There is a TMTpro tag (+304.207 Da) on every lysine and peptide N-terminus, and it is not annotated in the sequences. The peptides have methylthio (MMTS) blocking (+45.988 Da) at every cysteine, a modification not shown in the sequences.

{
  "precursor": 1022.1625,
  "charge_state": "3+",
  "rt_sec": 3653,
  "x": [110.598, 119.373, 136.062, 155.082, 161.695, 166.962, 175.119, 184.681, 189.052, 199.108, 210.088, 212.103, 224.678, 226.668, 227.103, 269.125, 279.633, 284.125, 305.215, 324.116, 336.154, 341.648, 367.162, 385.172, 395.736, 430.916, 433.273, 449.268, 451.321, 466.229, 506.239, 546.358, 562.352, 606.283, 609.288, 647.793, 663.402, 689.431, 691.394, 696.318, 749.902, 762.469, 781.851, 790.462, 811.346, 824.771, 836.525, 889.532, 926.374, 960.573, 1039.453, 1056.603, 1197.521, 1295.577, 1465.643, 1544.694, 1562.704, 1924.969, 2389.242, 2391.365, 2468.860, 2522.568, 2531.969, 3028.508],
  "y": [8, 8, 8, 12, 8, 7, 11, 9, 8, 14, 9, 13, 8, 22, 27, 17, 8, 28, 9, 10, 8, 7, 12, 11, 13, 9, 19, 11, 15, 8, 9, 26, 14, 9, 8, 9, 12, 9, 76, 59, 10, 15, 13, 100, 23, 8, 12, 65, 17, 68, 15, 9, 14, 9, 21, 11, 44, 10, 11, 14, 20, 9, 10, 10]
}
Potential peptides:
#1 SGLEVVAPEGTSAPGGGPGTLDDSATICR	99%
Modified residues: only the fixed ones
Monoisotopic mass: 3063.4814 Da
Bonds covered: 17 of 28
From protein: Transcription intermediary factor 1-beta (TRIM28, Q13263)
Organism: Homo sapiens
Specificity: one end was not made by the enzyme
Order not fixed by the main ion series: S1-G2, P8-A13, G19-T20, A25-I27
Ion assignments: [(175.119, "y1"), (324.116, "y2"), (609.288, "y5"), (696.318, "y6"), (811.346, "y7"), (926.374, "y8"), (1039.453, "y9"), (1197.521, "y11"), (647.793, "y12++"), (1465.643, "y15"), (1562.704, "y16"), (781.851, "y16++"), (449.268, "b2"), (562.352, "b3"), (691.394, "b4"), (790.462, "b5"), (889.532, "b6"), (960.573, "b7"), (1544.694, "y16-H2O"), (663.402, "a4"), (762.469, "a5"), (155.082, "int PG"), (199.108, "int PE-CO"), (212.103, "int PGG"), (227.103, "int PE"), (269.125, "int PGGG"), (284.125, "int PEG"), (385.172, "int PEGT"), (305.215, "intact tag")]

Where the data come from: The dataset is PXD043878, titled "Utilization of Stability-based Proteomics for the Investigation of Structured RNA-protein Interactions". Sampled organism(s): Homo sapiens. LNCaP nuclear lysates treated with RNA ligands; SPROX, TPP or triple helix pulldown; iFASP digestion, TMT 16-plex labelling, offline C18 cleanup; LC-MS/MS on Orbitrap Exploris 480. Recorded for this sample: strain: LNCaP; material: nuclear lysate. The proteins were cleaved with trypsin. Fragmentation: HCD; instrument: Orbitrap Exploris 480.